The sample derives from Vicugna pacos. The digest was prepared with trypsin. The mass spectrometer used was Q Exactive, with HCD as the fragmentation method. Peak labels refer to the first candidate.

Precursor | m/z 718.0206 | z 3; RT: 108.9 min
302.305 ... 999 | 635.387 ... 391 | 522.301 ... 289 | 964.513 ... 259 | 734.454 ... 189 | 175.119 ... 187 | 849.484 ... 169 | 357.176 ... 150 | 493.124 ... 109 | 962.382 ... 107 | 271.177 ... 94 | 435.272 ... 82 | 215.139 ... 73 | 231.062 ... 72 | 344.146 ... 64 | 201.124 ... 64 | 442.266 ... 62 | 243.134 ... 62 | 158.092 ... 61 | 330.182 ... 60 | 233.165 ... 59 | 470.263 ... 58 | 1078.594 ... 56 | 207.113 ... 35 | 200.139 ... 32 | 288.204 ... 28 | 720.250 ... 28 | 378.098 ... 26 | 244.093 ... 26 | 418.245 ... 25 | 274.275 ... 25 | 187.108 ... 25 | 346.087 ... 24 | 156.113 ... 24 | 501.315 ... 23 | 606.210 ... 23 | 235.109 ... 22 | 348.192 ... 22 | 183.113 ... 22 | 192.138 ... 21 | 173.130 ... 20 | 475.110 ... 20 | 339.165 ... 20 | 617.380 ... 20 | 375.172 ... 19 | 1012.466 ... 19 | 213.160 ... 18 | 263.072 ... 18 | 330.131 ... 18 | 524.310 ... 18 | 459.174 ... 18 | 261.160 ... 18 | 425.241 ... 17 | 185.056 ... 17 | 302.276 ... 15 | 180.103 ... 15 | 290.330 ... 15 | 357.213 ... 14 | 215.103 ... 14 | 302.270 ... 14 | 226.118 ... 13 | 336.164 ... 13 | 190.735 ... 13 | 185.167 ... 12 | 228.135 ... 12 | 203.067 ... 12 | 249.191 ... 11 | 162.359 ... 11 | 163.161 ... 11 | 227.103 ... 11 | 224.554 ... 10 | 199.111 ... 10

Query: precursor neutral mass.
2151.040 Da; that is (m/z − 1.00728) times 3.

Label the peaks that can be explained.
y1 +R: 175.119
y2 +I: 288.204
y3 +F: 435.272
y4 +S: 522.301
y5 +I: 635.387
y6 +V: 734.454
y7 +D: 849.484
y7++: 425.241
y8 +D: 964.513
b2 +IE: 243.134
b3 +N: 357.176
b4 +I: 470.263
b8: 962.382
y1-NH3: 158.092
y2-NH3: 271.177
y3-NH3: 418.245
y5-H2O: 617.380
b3-H2O: 339.165
a2: 215.139
a4: 442.266
int IS-CO: 173.130
int IS-H2O: 183.113
int VI-CO: 185.167
int DV-CO: 187.108
int NI-CO: 200.139
int IS: 201.124
int DD-CO: 203.067
int SF-CO: 207.113
int VI: 213.160
int DV: 215.103
int NI: 228.135
int DD: 231.062
int FI-CO: 233.165
int SF: 235.109
int EN: 244.093
int FI: 261.160
int M(ox)D: 263.072
int DDV: 330.131
int ISF-H2O: 330.182
int DDL: 344.146
int DDD: 346.087
int ISF: 348.192
int NIM(ox): 375.172
int M(ox)DD: 378.098
int DDDL: 459.174
int M(ox)DDD: 493.124

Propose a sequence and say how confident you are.
IENIM(ox)DDDLIDDVISFIR (almost certain, 99%)